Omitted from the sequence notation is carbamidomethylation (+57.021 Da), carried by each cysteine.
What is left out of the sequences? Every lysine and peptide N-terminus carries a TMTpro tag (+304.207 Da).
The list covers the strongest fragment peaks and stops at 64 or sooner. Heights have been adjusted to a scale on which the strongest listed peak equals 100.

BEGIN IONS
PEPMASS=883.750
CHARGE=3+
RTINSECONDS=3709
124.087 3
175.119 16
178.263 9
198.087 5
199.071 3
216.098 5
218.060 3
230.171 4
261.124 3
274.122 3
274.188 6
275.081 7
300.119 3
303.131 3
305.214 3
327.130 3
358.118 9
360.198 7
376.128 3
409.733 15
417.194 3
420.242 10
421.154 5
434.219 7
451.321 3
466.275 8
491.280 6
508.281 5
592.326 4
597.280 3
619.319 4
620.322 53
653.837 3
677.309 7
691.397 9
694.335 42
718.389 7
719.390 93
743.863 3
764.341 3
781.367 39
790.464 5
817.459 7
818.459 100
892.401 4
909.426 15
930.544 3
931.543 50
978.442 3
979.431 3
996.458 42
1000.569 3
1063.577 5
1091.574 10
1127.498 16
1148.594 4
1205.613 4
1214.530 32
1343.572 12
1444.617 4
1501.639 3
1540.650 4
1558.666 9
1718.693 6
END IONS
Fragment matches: 175.119 = y1 | 274.188 = y2 | 434.219 = y3 | 597.280 = y4 | 694.335 = y5 | 781.367 = y6 | 909.426 = y7 | 996.458 = y8 | 1127.498 = y9 | 1214.530 = y10 | 1343.572 = y11 | 1444.617 = y12 | 1501.639 = y13 | 1558.666 = y14 | 1718.693 = y15 | 420.242 = b1 | 491.280 = b2 | 620.322 = b3 | 719.390 = b4 | 818.459 = b5 | 931.543 = b6 | 1091.574 = b7 | 1148.594 = b8 | 1205.613 = b9 | 417.194 = y3-17 | 677.309 = y5-17 | 764.341 = y6-17 | 892.401 = y7-17 | 978.442 = y8-18 | 979.431 = y8-17 | 1540.650 = y14-18 | 592.326 = a3 | 691.397 = a4 | 790.464 = a5 | 1063.577 = a7 | 198.087 = int(SQ-18) | 216.098 = int(SQ) | 218.060 = int(CG) | 261.124 = int(PY) | 274.122 = int(LC) | 275.081 = int(CGG) | 303.131 = int(SQS) | 376.128 = int(CGGT) | 421.154 = int(PYC) | 305.214 = cleaved tag
Ranking:
#1 DAEVVLCGGTESMSQSPYCVR: almost certain, 99%
Modifications: only the fixed ones | Theoretical neutral mass: 2648.2205 Da | Share of listed intensity explained: 87% | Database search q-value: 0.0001 | Species: Mus musculus | Observed mass: 2648.228 Da

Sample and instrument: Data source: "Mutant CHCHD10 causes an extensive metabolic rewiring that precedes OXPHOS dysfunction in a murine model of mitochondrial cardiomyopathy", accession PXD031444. Material from Mus musculus was analysed. Conditions of this sample: material: heart. Proteolytic enzyme: trypsin. Run on Orbitrap Fusion Lumos, fragmented with HCD.